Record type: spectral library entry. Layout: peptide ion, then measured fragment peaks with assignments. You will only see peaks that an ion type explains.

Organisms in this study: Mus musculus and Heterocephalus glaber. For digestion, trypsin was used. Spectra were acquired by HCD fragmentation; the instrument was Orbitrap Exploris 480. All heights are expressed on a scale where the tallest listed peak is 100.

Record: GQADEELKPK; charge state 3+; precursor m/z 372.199
129.103 100 y1-H2O+
130.087 14 y1-NH3+
147.113 22 y1+
159.078 25 int. AD-CO
169.061 35 b2-NH3+
186.088 31 b2+
187.072 24 int. AD
217.082 21 int. DE-CO
226.156 27 y2-H2O+
242.187 20 int. LK
244.166 95 y2+
245.077 25 int. DE
259.091 13 int. EE
363.214 32 y6-H2O++
374.119 21 int. DEE
429.733 28 y7++
445.156 9 int. ADEE
465.249 25 y8++
485.346 38 y4+
520.765 21 y9-NH3++
614.390 40 y5+
743.434 31 y6+
858.457 17 y7+
ID confidence: 0.90